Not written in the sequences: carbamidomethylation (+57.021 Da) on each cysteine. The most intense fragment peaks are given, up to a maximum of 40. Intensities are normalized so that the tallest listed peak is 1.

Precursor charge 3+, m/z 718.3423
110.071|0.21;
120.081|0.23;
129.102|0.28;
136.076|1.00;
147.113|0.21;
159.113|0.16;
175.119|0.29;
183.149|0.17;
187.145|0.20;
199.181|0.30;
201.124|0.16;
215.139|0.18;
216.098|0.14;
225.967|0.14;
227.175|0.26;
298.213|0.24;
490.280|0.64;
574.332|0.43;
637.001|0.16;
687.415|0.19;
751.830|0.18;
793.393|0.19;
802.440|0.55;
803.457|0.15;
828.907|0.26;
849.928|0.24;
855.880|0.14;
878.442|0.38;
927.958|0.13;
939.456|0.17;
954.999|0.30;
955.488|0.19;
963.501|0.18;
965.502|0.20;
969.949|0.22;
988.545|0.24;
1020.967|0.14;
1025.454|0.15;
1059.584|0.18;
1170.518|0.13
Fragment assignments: [(175.12, "y1 +R"), (574.33, "y5"), (687.42, "y6 +L"), (802.44, "y7 +N[+0.9840]"), (965.50, "y8 +Y"), (855.88, "y15++"), (969.95, "y17++ +LD"), (215.14, "b2 +LT"), (1025.45, "b10"), (1170.52, "b11-H2O"), (187.15, "a2"), (110.07, "Imm-H"), (136.08, "Imm-Y")]
Putative peptide: LTLDAGHDDSYYN[+0.9840]LAQSLR (0.90)
Formula: C93H141N25O34; Precursor error: -1.0 ppm; Matched intensity: 39%; Cleavages seen: 8 of 18; Observed mass: 2152.005 Da; Residues the ladder does not order: L1-T2, L3-D4, A5-S10, A15-L18

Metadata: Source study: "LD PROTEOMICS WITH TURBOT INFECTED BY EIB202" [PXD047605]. Sample source (organism): Scophthalmus maximus. Conditions of this sample: material: liver lipid droplets; time: 48 hours post-injection; treatment: PBS injection (control). Proteins were cut into peptides with trypsin. The spectra come from Q Exactive HF, and fragmentation was by HCD.